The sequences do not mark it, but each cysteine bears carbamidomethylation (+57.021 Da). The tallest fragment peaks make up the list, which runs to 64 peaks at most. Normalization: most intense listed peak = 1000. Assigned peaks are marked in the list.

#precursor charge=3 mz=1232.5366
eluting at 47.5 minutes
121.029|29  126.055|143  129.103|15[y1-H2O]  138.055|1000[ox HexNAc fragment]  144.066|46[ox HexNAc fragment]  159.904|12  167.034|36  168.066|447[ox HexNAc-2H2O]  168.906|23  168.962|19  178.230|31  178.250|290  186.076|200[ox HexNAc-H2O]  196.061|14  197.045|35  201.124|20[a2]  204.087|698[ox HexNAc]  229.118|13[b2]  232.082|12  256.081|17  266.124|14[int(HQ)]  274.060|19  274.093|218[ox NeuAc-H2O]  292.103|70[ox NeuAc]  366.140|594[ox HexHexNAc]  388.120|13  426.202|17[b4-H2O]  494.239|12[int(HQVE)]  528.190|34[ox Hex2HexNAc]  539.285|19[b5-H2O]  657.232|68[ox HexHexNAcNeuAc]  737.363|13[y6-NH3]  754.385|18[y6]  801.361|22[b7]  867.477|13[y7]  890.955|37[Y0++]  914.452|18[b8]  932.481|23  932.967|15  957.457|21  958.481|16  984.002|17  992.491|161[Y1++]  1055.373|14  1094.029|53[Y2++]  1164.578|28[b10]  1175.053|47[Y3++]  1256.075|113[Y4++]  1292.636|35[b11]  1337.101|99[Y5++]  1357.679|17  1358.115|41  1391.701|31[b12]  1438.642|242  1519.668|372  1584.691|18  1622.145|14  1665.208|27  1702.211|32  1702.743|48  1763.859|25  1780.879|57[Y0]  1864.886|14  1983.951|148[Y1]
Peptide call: DLQSLEDILHQVEN(+1913.68)K with an M+1 precursor (confidence 0.90)
PTMs: an N-glycan of composition HexNAc4Hex5NeuAc1 on N14
Calculated mass: 3693.5773 Da
Intensity explained: 73%
Bond coverage: 7 of 14
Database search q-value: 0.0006
Protein: Fibrinogen gamma chain (FGG, P02679)
Protein's organism: Homo sapiens
Residues whose order the peaks leave open: D1-L2, Q3-D7, E13-K15

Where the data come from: organism=Homo sapiens. Protease for the digest: trypsin. Setup: Orbitrap Fusion Lumos, HCD.